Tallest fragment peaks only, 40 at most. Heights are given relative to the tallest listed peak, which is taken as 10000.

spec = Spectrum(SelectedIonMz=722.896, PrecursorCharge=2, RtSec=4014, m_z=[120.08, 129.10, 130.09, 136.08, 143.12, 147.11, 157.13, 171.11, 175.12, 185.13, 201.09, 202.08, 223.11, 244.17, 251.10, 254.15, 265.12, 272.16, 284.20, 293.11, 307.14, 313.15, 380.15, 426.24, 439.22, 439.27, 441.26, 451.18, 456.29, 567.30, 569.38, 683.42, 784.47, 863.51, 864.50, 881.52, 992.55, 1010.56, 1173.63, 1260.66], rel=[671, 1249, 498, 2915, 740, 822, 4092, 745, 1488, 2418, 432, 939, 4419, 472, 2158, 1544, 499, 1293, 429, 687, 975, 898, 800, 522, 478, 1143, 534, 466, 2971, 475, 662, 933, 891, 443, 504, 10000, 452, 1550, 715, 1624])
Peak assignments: {"Y immonium": 136.08, "a2": 157.13, "y1": 175.12, "b2": 185.13, "SY-CO internal": 223.11, "a3": 244.17, "SY internal": 251.10, "b3-H2O": 254.15, "YE-CO internal": 265.12, "b3": 272.16, "YE internal": 293.11, "PTN internal": 313.15, "SYE internal": 380.15, "PTNL internal": 426.24, "y4-NH3": 439.27, "y8++": 441.26, "y4": 456.29, "y5": 569.38, "y6": 683.42, "y7": 784.47, "y8-H2O": 863.51, "y8-NH3": 864.50, "y8": 881.52, "y9-H2O": 992.55, "y9": 1010.56, "y10": 1173.63, "y11": 1260.66}
Proposed peptide: AISYEPTNLPALR
Chance of being right: 0.99
Runners-up: none close
Calculated mass: 1443.7722 Da
Share of listed intensity explained: 84%
Bond coverage: 9 of 12
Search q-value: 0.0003
From protein: TPR domain protein (TDE_1127, Q73NM5)
Position in protein: 467-479
Order not fixed by the main ion series: A1-I2, P10-L12

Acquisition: Origin (species): Treponema denticola ATCC 35405. Conditions of this sample: strain: ATCC 35405. Digestion protease: trypsin. Measured on Q Exactive (HCD).